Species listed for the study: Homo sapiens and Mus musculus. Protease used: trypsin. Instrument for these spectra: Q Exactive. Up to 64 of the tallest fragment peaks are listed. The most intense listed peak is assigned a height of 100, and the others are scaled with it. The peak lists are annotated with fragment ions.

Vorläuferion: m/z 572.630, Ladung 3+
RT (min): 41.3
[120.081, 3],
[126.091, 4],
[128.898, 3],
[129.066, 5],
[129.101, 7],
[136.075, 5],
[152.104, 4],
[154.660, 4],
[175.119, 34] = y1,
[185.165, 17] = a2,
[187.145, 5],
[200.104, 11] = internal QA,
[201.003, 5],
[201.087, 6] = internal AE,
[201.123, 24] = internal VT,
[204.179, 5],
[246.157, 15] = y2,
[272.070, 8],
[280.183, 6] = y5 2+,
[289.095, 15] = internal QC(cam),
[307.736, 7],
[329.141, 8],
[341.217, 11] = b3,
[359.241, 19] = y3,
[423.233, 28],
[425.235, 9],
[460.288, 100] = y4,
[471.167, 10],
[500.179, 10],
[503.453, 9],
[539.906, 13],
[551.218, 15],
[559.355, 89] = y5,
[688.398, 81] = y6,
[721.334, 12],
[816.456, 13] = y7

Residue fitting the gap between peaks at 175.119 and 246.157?
Subtraction gives 71.038, which matches the residue mass of alanine (A) (71.037).

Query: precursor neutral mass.
Mass (neutral) 1714.868 Da, computed as (m/z − 1.00728) × 3.

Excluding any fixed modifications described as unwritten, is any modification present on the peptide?
Yes, carbamidomethylation on C4.

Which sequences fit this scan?
* VIQC(cam)QAEAQEVTIAR [high]

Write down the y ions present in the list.
y1, y2, y3, y4, y5, y6 and y7.

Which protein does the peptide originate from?
BRO1 domain-containing protein BROX (BROX, Q5VW32, Homo sapiens), residues 184 to 198.